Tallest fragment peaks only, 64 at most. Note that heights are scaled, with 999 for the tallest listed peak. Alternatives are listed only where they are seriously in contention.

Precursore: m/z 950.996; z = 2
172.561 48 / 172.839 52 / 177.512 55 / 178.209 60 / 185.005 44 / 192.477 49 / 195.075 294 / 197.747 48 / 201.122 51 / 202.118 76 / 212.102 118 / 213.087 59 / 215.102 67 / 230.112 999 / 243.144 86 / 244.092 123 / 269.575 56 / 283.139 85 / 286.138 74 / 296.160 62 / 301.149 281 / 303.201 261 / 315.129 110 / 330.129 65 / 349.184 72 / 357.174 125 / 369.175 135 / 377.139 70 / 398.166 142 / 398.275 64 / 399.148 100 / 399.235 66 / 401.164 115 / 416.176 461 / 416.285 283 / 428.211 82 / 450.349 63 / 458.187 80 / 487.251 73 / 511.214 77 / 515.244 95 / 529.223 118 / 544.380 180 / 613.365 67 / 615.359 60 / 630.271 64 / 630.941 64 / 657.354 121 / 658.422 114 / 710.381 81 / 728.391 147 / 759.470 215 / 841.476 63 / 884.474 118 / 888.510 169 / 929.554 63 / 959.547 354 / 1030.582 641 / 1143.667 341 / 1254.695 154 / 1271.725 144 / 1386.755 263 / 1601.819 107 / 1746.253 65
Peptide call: TQADVDQLAAETNKLGVK (99%)
Molecular formula: C80H137N23O30; Monoisotopic mass: 1899.9902 Da; Share of listed intensity explained: 74%; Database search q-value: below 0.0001; Protein: Short-chain dehydrogenase/reductase SDR (Fjoh_5037, A5F9T3); Location: 39-56; Protein's organism: Flavobacterium johnsoniae; Neutral mass: 1899.977 Da; Residues whose order the peaks leave open: T1-Q2, G16-K18
Ion assignments:
a2 202.118
b2-H2O 212.102
b2-NH3 213.087
int(DV) 215.102
b2 230.112
int(NK) 243.144
int(DQ) 244.092
b3-H2O 283.139
int(ADV) 286.138
b3 301.149
y3 303.201
int(QAD) 315.129
int(DVD) 330.129
int(DQL) 357.174
b4-H2O 398.166
y4-H2O 398.275
b4-NH3 399.148
int(ADVD) 401.164
b4 416.176
y4 416.285
int(DQLA) 428.211
int(DVDQ) 458.187
a5 487.251
b5 515.244
y5 544.380
b6 630.271
y6 658.422
y7 759.470
y8 888.510
y9 959.547
y10 1030.582
y11 1143.667
y12-NH3 1254.695
y12 1271.725
y13 1386.755

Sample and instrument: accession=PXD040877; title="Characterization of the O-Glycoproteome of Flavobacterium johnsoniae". Source species: Flavobacterium johnsoniae UW101. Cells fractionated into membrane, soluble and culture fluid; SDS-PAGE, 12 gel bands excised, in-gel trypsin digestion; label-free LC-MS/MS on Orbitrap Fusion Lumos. Proteins were cut into peptides with trypsin. Measurements were performed with Orbitrap Fusion Lumos as the instrument.